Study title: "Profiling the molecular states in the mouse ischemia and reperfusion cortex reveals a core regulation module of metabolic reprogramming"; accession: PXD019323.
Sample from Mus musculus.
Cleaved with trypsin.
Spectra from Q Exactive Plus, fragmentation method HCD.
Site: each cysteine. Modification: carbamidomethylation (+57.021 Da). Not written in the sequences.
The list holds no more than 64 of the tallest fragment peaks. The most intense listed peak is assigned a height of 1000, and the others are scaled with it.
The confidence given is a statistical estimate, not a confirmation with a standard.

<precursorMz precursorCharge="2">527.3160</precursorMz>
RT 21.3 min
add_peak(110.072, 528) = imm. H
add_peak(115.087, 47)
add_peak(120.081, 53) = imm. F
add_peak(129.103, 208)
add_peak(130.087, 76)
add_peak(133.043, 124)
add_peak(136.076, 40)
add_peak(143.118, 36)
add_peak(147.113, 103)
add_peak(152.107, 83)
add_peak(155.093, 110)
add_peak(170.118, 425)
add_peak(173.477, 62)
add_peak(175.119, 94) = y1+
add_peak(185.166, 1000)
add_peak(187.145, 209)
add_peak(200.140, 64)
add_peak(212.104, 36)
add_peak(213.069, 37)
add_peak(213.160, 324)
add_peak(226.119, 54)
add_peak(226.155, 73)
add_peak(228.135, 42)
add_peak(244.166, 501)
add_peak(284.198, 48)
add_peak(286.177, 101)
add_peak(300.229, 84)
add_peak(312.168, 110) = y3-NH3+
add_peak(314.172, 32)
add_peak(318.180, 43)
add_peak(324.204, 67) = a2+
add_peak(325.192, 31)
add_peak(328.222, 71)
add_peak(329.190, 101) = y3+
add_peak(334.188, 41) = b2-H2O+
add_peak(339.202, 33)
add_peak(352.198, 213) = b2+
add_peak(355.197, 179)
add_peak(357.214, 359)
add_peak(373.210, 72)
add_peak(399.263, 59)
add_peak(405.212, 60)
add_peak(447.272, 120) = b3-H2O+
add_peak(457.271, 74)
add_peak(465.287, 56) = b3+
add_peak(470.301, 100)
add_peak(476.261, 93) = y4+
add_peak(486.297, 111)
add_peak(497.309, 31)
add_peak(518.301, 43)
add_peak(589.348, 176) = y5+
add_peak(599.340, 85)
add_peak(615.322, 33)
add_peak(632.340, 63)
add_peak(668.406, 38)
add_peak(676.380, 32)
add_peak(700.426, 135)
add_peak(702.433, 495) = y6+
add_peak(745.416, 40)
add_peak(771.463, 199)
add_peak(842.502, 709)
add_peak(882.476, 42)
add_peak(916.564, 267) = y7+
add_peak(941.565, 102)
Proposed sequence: HK(hib)ILFPGR
Assignment confidence: fairly high
PTMs: hydroxyisobutyrylation on K2 | Elemental formula: C50H80N14O11 | Calculated monoisotopic mass: 1052.6131 Da | Explained intensity: 27% | Bond coverage: 6 of 7 | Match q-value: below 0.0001 | Measured neutral mass: 1052.617 Da